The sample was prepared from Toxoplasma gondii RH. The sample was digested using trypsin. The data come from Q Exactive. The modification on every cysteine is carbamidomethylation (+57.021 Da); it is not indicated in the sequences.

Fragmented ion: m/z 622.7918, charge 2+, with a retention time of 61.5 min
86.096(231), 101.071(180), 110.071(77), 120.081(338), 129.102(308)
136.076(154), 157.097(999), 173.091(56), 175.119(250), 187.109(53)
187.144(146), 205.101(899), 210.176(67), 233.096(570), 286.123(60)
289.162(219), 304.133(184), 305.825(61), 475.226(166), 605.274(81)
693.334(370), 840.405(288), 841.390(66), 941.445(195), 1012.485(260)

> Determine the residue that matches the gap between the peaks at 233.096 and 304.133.
Peak-to-peak difference 71.037; matches alanine (A), residue mass 71.037.

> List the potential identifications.
TMATFAFGENR
Assignment confidence: very high

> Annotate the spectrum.
F immonium at 120.081 | internal-AT at 173.091 | y1 at 175.119 | a2 at 205.101 | b2 at 233.096 | b3-H2O at 286.123 | y2 at 289.162 | b3 at 304.133 | y4 at 475.226 | b6-H2O at 605.274 | y6 at 693.334 | y7 at 840.405 | y8 at 941.445 | y9 at 1012.485

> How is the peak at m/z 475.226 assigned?
At m/z 475.226 the ion is y4, which denotes the last 4 residues (GENR), charge 1+.